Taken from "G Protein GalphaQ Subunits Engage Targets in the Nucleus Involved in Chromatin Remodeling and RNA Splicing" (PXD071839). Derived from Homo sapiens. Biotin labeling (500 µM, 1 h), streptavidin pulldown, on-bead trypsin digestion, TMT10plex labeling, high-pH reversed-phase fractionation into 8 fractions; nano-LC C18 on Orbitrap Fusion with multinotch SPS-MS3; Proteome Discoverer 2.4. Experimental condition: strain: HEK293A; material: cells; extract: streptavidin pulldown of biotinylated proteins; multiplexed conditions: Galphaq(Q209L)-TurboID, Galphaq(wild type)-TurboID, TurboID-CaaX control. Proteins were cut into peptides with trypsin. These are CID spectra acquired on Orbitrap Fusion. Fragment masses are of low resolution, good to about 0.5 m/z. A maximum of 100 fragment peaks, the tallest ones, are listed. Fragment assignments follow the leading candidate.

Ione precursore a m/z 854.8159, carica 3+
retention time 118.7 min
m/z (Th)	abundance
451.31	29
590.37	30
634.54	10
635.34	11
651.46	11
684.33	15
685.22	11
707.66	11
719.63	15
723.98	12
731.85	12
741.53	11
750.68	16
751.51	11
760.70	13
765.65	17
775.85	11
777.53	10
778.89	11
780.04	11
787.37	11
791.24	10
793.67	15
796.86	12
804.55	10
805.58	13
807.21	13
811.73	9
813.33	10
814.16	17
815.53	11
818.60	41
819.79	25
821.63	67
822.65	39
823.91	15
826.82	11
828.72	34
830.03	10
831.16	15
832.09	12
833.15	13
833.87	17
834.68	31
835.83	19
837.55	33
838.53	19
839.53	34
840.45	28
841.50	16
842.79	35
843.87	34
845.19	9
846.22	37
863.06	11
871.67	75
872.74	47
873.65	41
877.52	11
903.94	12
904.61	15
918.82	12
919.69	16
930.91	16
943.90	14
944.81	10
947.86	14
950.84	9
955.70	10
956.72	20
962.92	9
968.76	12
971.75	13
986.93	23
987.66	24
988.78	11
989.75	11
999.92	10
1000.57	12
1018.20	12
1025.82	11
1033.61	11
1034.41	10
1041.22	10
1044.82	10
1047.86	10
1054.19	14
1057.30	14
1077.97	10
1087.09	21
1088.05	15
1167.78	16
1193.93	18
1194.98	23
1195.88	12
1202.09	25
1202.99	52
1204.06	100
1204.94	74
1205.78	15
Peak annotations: y1 (451.31); b3 (590.37); y3 (651.46); b12^2+ (765.65); b13^2+ (814.16); b5 (818.60); b5 iso1 (819.79); y5 (821.63); y5 iso1 (822.65); b14^2+ (871.67); b16^2+ (956.72); y7 (1033.61); y17^2+ (1044.82)
Sequence: (+304.21)-GLDIDSSRPNVAPDGLSLK(+304.21) (0.99)
Molecular formula: C99[13C]14H190N26[15N]4O36 | Monoisotopic mass: 2561.4310 Da | Bond coverage: 8 of 18 | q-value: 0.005 | Protein's organism: Homo sapiens | Order not shown by the fragments: G1-L2, I4-D5, S6-A12, G15-L16, S17-L18